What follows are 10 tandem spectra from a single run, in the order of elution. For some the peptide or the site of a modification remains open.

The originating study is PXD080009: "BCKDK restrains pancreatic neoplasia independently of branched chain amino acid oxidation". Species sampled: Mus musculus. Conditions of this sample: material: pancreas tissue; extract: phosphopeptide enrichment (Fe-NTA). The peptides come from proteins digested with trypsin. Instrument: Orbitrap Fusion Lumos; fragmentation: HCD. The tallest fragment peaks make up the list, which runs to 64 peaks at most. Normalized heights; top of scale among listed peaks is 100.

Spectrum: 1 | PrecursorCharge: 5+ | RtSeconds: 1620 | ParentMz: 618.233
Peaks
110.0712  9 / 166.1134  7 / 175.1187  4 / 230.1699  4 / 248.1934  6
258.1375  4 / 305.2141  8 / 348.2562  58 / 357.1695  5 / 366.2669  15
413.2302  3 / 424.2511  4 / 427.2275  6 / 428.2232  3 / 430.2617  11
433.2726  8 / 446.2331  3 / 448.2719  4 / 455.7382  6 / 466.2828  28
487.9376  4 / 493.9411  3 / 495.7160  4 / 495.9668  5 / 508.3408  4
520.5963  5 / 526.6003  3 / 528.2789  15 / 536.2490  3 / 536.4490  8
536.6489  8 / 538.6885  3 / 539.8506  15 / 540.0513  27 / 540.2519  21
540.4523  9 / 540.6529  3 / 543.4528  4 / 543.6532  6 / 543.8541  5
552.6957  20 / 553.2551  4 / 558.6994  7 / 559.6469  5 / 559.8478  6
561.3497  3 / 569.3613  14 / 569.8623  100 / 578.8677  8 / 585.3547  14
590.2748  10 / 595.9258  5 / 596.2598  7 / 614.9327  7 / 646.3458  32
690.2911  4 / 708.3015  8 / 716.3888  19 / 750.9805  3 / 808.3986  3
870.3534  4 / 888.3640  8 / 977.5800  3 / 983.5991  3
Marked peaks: y1 at 175.1187, y2++ at 166.1134, b2 at 433.2726, b5 at 716.3888, b6++ at 427.2275, b7++ at 455.7382, y4-H3PO4++ at 258.1375, immonium H at 110.0712, whole tag at 305.2141
Proposed sequence: [+304.2071]-GAPADHGPEGS[+79.9663]GGERHS[+79.9663]DT[+79.9663]DS[+79.9663]DRR [0.55]; something unlisted [0.45]

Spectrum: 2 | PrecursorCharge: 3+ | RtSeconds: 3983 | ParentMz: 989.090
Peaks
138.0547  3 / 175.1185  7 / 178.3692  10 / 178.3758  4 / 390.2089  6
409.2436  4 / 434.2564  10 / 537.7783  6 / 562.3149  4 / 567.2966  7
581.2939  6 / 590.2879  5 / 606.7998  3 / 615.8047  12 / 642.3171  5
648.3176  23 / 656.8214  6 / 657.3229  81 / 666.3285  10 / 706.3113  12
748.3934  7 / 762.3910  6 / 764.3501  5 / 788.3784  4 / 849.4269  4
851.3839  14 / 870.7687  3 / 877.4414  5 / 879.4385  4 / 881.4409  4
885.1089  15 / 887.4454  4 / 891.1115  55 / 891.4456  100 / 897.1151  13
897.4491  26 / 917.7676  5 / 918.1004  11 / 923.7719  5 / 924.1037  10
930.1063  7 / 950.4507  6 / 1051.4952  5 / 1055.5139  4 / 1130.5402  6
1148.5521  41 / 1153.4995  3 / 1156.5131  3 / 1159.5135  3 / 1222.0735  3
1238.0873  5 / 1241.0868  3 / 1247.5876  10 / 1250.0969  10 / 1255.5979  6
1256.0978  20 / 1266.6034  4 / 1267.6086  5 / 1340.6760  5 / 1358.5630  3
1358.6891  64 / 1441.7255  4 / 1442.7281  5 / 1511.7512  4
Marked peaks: y1 at 175.1185, y3 at 390.2089, y5 at 590.2879, y7 at 764.3501, y8 at 851.3839, y9 at 950.4507, y10 at 1051.4952, y11 at 1148.5521, y13 at 1358.6891, b1 at 434.2564, b2 at 562.3149, b5 at 849.4269, y11-H2O at 1130.5402, y13-H2O at 1340.6760, y14-H3PO4 at 1441.7255, b7-H3PO4++ at 537.7783, b8-H3PO4++ at 581.2939, internal PLPT at 409.2436, y14-H3PO4 isotope at 1442.7281
Proposed sequence: [+304.2071]-EQGTES[+79.9663]RSS[+79.9663]T[+79.9663]PLPTVSSSAENTR [0.65]; [+304.2071]-EQGTES[+79.9663]RS[+79.9663]ST[+79.9663]PLPTVSSSAENTR [0.10]; [+304.2071]-EQGT[+79.9663]ESRSS[+79.9663]T[+79.9663]PLPTVSSSAENTR [0.10]; [+304.2071]-EQGTESRS[+79.9663]S[+79.9663]T[+79.9663]PLPTVSSSAENTR [0.05]
Organism: Mus musculus

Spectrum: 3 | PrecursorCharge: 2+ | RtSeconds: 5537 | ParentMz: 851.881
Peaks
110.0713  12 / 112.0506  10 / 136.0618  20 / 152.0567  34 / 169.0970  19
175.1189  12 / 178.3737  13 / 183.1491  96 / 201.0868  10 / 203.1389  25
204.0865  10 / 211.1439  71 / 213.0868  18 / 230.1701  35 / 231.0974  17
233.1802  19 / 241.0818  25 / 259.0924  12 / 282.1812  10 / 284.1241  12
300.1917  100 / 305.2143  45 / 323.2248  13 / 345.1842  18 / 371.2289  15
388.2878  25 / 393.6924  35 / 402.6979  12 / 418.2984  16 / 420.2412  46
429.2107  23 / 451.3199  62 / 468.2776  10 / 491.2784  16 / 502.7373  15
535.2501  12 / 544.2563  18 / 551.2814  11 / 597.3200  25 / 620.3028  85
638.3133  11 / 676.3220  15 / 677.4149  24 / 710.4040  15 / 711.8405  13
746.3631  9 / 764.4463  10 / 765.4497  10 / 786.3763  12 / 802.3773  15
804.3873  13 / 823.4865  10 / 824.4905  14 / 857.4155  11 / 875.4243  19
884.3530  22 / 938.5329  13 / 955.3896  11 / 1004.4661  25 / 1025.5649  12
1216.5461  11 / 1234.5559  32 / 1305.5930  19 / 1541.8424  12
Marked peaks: y2 at 203.1389, y3 at 300.1917, y4 at 371.2289, b1 at 420.2412, b2 at 551.2814, y3-H2O at 282.1812, b3-H3PO4 at 620.3028, b5-H3PO4 at 804.3873, b5-H2O at 884.3530, b6-H3PO4 at 875.4243, b6-H2O at 955.3896, b7-H3PO4 at 1004.4661, b9-H3PO4 at 1234.5559, b10-H3PO4 at 1305.5930, whole tag at 305.2143
Proposed sequence: [+304.2071]-DMS[+79.9663]PSAETEAPLA [0.95]
Modifications: a TMTpro tag on the N-terminus and phosphorylation on S3 | Theoretical neutral mass: 1701.7493 Da | Matched intensity: 33% | Organism: Mus musculus | Termini: one end was not made by the enzyme

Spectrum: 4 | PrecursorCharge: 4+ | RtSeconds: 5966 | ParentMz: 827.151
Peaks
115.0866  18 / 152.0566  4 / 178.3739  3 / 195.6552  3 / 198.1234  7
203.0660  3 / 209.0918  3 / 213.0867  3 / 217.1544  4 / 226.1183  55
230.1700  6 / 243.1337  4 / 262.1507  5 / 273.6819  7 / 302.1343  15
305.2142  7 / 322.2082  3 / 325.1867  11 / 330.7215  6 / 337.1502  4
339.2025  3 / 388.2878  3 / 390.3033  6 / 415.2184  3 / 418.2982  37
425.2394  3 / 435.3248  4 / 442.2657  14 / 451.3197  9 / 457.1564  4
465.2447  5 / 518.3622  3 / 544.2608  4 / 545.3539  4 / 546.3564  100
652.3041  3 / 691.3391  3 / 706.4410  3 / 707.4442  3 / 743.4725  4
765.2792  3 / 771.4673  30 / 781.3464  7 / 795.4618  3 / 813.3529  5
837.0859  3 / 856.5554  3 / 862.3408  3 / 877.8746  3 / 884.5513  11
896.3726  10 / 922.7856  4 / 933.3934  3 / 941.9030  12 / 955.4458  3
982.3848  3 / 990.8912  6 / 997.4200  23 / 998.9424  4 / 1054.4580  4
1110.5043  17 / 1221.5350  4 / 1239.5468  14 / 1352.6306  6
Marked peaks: y2 at 217.1544, y4 at 442.2657, b1 at 418.2982, b2 at 546.3564, b4 at 771.4673, b5 at 884.5513, b19+++ at 955.4458, y4-NH3 at 425.2394, a1 at 390.3033, a2 at 518.3622, a4 at 743.4725, a5 at 856.5554, internal PQV at 325.1867, internal PQL at 339.2025, internal PDED at 457.1564, whole tag at 305.2142
Proposed sequence: [+304.2071]-IQPQLPDEDGNHS[+79.9663]DK[+304.2071]EDEQPQVV [0.90]
Modifications: a TMTpro tag on the N-terminus, phosphorylation on S13 and a TMTpro tag on K15 | Theoretical neutral mass: 3304.5746 Da | Matched intensity: 43% | Organism: Mus musculus | Termini: one end was not made by the enzyme

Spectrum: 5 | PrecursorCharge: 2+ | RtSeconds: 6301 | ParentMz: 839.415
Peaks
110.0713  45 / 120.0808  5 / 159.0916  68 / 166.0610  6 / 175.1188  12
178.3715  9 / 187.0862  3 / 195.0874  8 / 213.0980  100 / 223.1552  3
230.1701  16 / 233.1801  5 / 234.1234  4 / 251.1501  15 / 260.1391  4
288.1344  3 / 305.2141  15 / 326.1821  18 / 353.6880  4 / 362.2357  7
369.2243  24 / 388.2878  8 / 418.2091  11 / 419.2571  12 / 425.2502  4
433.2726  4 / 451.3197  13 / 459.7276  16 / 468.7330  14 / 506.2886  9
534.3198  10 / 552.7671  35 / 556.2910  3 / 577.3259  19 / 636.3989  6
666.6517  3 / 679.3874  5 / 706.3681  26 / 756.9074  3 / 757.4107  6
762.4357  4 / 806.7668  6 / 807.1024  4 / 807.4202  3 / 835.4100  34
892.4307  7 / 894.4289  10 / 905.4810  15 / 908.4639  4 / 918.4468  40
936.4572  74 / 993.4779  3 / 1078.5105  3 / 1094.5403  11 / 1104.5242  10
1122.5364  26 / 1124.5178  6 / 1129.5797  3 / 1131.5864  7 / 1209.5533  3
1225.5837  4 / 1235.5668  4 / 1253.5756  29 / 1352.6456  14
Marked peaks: y2 at 213.0980, y3 at 326.1821, y4 at 425.2502, y5 at 556.2910, b1 at 419.2571, b2 at 506.2886, b3 at 577.3259, b4 at 706.3681, b5 at 835.4100, b6 at 936.4572, b7 at 1122.5364, b8 at 1253.5756, b9 at 1352.6456, y2-H2O at 195.0874, b6-H2O at 918.4468, b7-H2O at 1104.5242, b8-H2O at 1235.5668, a5 at 807.4202, a6 at 908.4639, a7 at 1094.5403, a8 at 1225.5837, internal IH-CO at 223.1552, internal IH at 251.1501, internal TW-CO at 260.1391, internal TW at 288.1344, immonium H at 110.0713, immonium W at 159.0916, whole tag at 305.2141
Proposed sequence: [+304.2071]-NSAEETWMVIHG [0.99]
Modifications: a TMTpro tag on the N-terminus | Theoretical neutral mass: 1676.8153 Da | Matched intensity: 67% | Organism: Mus musculus | Termini: one end was not made by the enzyme

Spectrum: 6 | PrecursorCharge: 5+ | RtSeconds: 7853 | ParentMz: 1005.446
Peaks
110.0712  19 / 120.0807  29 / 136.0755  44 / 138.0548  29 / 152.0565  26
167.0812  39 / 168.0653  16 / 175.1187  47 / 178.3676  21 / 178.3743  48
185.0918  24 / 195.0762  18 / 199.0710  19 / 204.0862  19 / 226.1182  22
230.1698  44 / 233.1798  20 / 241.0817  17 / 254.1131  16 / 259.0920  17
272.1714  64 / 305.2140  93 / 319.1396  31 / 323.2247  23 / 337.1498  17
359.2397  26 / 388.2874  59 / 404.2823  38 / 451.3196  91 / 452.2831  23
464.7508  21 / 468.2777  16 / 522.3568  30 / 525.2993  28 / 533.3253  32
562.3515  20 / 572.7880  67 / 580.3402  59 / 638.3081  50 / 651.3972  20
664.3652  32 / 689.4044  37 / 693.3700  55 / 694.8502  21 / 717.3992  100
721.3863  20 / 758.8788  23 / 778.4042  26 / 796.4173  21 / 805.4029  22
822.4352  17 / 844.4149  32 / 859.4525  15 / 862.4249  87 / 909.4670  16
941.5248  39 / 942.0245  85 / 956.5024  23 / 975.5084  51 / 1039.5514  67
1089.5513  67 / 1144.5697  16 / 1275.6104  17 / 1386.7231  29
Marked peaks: y1 at 175.1187, y3 at 359.2397, y7 at 805.4029, y8 at 862.4249, y9 at 975.5084, y10 at 1089.5513, y13 at 1386.7231, b1 at 452.2831, b2 at 580.3402, b3 at 717.3992, b5++ at 464.7508, b7 at 1144.5697, b7++ at 572.7880, b8 at 1275.6104, b8++ at 638.3081, b9++ at 694.8502, b10++ at 758.8788, b12++ at 1039.5514, b12+++ at 693.3700, y8-H2O at 844.4149, a3 at 689.4044, internal PS-H2O at 167.0812, internal PS at 185.0918, internal EE-H2O at 241.0817, internal EE at 259.0920, internal PSLNL at 525.2993, internal EK[+304.2071] at 562.3515, immonium H at 110.0712, immonium F at 120.0807, whole tag at 305.2140
Proposed sequence: [+304.2071]-FQHPNTDMLQEK[+304.2071]PSS[+79.9663]PS[+79.9663]PMPS[+79.9663]STPS[+79.9663]PSLNLGSTEEAIR [0.20]; [+304.2071]-FQHPNTDMLQEK[+304.2071]PS[+79.9663]S[+79.9663]PS[+79.9663]PMPSSTPS[+79.9663]PSLNLGSTEEAIR [0.15]; [+304.2071]-FQHPNTDMLQEK[+304.2071]PSS[+79.9663]PS[+79.9663]PMPS[+79.9663]ST[+79.9663]PSPSLNLGSTEEAIR [0.10]; [+304.2071]-FQHPNTDMLQEK[+304.2071]PS[+79.9663]S[+79.9663]PS[+79.9663]PMPSST[+79.9663]PSPSLNLGSTEEAIR [0.10]; something unlisted [0.45]

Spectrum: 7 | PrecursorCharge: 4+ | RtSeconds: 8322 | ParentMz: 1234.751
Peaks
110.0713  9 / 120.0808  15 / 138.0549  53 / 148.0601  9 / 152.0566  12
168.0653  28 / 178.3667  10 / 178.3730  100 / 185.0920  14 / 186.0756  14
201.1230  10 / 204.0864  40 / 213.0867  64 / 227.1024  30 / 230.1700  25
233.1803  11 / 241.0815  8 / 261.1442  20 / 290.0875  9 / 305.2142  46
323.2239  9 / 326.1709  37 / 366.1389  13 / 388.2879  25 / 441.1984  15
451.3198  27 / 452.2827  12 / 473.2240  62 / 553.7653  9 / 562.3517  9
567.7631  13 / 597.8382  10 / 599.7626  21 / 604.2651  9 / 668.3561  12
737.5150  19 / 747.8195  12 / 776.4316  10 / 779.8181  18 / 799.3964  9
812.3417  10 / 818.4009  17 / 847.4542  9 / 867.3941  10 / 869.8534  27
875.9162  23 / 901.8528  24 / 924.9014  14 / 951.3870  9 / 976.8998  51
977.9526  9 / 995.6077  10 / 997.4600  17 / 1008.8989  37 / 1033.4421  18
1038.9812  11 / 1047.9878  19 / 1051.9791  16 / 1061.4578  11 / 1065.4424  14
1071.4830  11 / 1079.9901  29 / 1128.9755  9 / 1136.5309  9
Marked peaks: y1 at 148.0601, y2 at 261.1442, y4 at 473.2240, y5 at 604.2651, b1 at 452.2827, b3 at 668.3561, b4 at 799.3964, b6 at 1061.4578, b7++ at 599.7626, b11++ at 779.8181, b13++ at 901.8528, b14++ at 951.3870, b15++ at 1008.8989, b16++ at 1065.4424, b6-CH4SO at 997.4600, internal DLP at 326.1709, internal PEVD at 441.1984, internal K[+304.2071]MPD at 776.4316, immonium H at 110.0713, immonium F at 120.0808, whole tag at 305.2142
Proposed sequence: [+304.2071]-FSEMM[+15.9949]DHMGGDEDVDLPEVDGADDDSQDS[+79.9663]DDEK[+304.2071]MPDLE picked at isotope +1 [0.50]; [+304.2071]-FSEMM[+15.9949]DHMGGDEDVDLPEVDGADDDS[+79.9663]QDSDDEK[+304.2071]MPDLE picked at isotope +1 [0.35]; something unlisted [0.15]
Organism: Mus musculus

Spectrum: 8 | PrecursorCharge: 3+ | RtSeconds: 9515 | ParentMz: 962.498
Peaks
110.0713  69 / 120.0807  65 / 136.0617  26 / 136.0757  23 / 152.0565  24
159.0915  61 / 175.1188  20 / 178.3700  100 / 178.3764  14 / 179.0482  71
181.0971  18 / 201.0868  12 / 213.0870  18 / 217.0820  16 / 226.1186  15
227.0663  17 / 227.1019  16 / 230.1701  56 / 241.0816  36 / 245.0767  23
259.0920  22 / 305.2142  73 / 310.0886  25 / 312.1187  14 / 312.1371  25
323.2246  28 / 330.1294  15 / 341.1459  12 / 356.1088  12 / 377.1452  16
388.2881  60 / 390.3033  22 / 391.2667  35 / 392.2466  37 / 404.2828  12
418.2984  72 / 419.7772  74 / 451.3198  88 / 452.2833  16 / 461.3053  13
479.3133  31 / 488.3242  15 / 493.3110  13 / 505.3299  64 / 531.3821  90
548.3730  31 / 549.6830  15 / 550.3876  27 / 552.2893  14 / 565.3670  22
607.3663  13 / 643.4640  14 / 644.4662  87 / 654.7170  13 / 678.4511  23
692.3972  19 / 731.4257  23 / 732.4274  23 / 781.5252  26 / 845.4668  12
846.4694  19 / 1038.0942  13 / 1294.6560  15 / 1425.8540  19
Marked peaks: y1 at 179.0482, y2 at 310.0886, b1 at 418.2984, b2 at 531.3821, b3 at 644.4662, b4 at 781.5252, b4++ at 391.2667, b5++ at 419.7772, b6++ at 493.3110, b8++ at 607.3663, b13++ at 1038.0942, a1 at 390.3033, immonium H at 110.0713, immonium F at 120.0807, immonium W at 159.0915, whole tag at 305.2142
Proposed sequence: [+304.2071]-IIIHGFIDK[+304.2071]GEENWLSDMC[+57.0215] [0.99]
Modifications: a TMTpro tag on the N-terminus, a TMTpro tag on K9 and carbamidomethylation on C19 | Theoretical neutral mass: 2884.4749 Da | Matched intensity: 40% | Termini: one end was not made by the enzyme

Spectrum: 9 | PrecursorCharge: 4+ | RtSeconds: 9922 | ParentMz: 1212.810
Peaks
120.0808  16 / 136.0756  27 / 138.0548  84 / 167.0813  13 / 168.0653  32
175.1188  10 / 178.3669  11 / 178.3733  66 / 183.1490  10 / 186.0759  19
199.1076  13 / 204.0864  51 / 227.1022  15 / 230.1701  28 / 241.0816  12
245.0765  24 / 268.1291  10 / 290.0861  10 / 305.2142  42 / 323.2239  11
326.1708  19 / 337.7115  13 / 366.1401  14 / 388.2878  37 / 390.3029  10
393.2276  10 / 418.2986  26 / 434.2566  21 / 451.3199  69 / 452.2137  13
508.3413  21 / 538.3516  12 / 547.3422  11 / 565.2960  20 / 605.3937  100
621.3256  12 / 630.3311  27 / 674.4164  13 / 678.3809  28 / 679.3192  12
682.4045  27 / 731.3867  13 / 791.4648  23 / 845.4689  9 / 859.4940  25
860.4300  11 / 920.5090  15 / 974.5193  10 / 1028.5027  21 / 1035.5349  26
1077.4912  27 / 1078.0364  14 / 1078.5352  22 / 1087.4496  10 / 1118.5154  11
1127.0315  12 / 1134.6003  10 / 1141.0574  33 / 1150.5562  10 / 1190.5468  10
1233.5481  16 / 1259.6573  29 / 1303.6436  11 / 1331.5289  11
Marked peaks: y1 at 451.3199, y2 at 508.3413, y3 at 605.3937, b1 at 418.2986, b2 at 547.3422, b6 at 1087.4496, b8 at 1331.5289, b12++ at 1077.4912, b13++ at 1127.0315, y4-H3PO4 at 674.4164, y4-H3PO4++ at 337.7115, y6-H3PO4 at 859.4940, b4-H3PO4 at 731.3867, b5-H3PO4 at 860.4300, b7-H3PO4 at 1118.5154, b8-H3PO4 at 1233.5481, b12-H3PO4++ at 1028.5027, b13-H3PO4++ at 1078.0364, a1 at 390.3029, internal PLD at 326.1708, immonium F at 120.0808, immonium Y at 136.0756, whole tag at 305.2142, b13-H3PO4++ isotope at 1078.5352
Proposed sequence: [+304.2071]-IES[+79.9663]DEEEDFENK[+304.2071]VGS[+79.9663]PLDYSLVDLPSTNGQS[+79.9663]PGK[+304.2071] [0.40]; [+304.2071]-IES[+79.9663]DEEEDFENK[+304.2071]VGSPLDYSLVDLPS[+79.9663]TNGQS[+79.9663]PGK[+304.2071] [0.20]; [+304.2071]-IES[+79.9663]DEEEDFENK[+304.2071]VGSPLDYS[+79.9663]LVDLPSTNGQS[+79.9663]PGK[+304.2071] [0.15]; [+304.2071]-IES[+79.9663]DEEEDFENK[+304.2071]VGSPLDYSLVDLPST[+79.9663]NGQS[+79.9663]PGK[+304.2071] [0.10]; something unlisted [0.15]
Organism: Mus musculus

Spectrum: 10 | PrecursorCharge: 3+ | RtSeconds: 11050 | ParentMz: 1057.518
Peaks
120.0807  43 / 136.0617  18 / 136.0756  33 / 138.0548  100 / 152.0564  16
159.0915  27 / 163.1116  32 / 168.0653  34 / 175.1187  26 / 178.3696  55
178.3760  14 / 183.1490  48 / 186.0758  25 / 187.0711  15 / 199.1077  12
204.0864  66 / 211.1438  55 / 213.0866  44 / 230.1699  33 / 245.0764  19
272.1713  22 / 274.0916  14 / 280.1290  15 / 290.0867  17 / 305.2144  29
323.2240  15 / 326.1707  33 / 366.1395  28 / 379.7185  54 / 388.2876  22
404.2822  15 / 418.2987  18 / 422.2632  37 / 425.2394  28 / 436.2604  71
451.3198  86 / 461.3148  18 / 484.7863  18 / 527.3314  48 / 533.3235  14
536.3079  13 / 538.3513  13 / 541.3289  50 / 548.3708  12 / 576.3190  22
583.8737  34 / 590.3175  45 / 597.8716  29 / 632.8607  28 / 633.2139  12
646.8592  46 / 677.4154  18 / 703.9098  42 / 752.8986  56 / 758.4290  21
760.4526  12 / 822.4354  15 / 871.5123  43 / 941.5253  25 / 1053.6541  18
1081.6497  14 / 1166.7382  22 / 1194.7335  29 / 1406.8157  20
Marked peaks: y2 at 280.1290, b1 at 461.3148, b7++ at 590.3175, b8++ at 646.8592, b10++ at 752.8986, b4-H3PO4 at 758.4290, b4-H3PO4++ at 379.7185, b5-H3PO4 at 871.5123, b5-H3PO4++ at 436.2604, b6-H3PO4++ at 484.7863, b7-H3PO4 at 1081.6497, b7-H3PO4++ at 541.3289, b8-H3PO4 at 1194.7335, b8-H3PO4++ at 597.8716, b10-H3PO4 at 1406.8157, b10-H3PO4++ at 703.9098, b11-H3PO4++ at 760.4526, internal IPD at 326.1707, internal PIVD at 425.2394, internal PIIPD at 536.3079, immonium F at 120.0807, immonium Y at 136.0756, whole tag at 305.2144
Proposed sequence: [+304.2071]-RPMS[+79.9663]IPIIPDIPIVDAQGGEDYENF [0.90]
Modifications: a TMTpro tag on the N-terminus and phosphorylation on S4 | Theoretical neutral mass: 3169.5368 Da | Matched intensity: 39% | Organism: Mus musculus | Termini: one end was not made by the enzyme